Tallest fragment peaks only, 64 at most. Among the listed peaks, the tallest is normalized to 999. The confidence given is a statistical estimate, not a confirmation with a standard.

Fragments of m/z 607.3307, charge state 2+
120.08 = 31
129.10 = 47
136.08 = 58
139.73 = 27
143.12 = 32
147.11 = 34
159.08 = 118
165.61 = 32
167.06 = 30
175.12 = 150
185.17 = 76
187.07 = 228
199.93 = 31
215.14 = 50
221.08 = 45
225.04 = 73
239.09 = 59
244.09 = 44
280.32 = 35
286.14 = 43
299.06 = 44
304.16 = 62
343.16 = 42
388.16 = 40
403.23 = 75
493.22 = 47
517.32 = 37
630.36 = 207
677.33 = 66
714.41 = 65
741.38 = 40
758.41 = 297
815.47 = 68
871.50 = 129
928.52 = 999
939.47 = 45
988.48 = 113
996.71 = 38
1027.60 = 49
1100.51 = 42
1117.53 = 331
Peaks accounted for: 175.12 (y(1) +R) | 304.16 (y(2) +E) | 403.23 (y(3) +V) | 630.36 (y(5) +NI) | 758.41 (y(6) +Q) | 871.50 (y(7) +L) | 928.52 (y(8) +G) | 1027.60 (y(9) +V) | 187.07 (b(2) +DA) | 286.14 (b(3) +V) | 343.16 (b(4) +G) | 741.38 (y(6)-NH3) | 159.08 (a(2))
Candidate peptides:
  DAVGLQNIVER	0.99
Mods: none
Formula: C51H88N16O18
Error: +0.5 ppm
Cleavages seen: 8 of 10
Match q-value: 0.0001
Protein: Uncharacterized protein LOC113500097 isoform X1 (LOC113500097, A0A7E5W7H3)
Measured neutral mass: 1212.647 Da
Residues the ladder does not order: D1-A2, N7-I8

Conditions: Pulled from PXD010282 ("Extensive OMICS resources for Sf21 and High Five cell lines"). Species listed for the study: Spodoptera frugiperda and Trichoplusia ni. Recorded for this sample: strain: High Five; material: cells; extract: tryptic peptides, high pH reversed-phase prefractionated; method: MaxQuant Andromeda peak list, HCD FTMS. The enzyme used for digestion was trypsin. Processing: isotope clusters collapsed and converted to charge 1; other peaks left as measured.